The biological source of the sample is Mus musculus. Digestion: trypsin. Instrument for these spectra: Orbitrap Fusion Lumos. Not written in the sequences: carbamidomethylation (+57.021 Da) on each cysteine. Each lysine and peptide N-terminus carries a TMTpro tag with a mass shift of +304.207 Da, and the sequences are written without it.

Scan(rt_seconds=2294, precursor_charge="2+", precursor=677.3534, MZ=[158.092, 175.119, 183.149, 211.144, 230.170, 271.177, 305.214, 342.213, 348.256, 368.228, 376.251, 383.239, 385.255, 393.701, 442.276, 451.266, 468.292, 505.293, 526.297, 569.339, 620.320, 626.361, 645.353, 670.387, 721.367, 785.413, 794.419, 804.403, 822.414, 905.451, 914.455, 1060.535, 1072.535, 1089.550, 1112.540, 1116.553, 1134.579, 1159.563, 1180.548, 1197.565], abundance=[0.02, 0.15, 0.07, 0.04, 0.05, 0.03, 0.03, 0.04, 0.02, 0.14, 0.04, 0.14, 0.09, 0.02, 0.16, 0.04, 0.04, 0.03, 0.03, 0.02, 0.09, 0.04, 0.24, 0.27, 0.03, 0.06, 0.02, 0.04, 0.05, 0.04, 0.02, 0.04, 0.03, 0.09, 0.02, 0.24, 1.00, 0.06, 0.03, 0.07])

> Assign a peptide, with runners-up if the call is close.
AEDTTM(+15.99)PIR - very high

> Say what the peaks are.
158.09 [y1-NH3], 175.12 [y1], 271.18 [y2-NH3], 305.21 [tag ion], 348.26 [a1], 368.23 [y3-NH3], 376.25 [b1], 385.26 [y3], 468.29 [y4-CH4SO], 505.29 [b2], 569.34 [y5-CH4SO], 620.32 [b3], 645.35 [prec-CH4SO²⁺], 670.39 [y6-CH4SO], 721.37 [b4], 785.41 [y7-CH4SO], 794.42 [a5], 804.40 [b5-H2O], 822.41 [b5], 905.45 [b6-CH4SO], 914.46 [y8-CH4SO]

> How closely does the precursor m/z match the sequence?
Against the calculated m/z of 677.3538, the error is -0.6 ppm.

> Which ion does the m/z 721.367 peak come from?
At m/z 721.367: b4, corresponding to the first 4 residues (AEDT), charge 1+.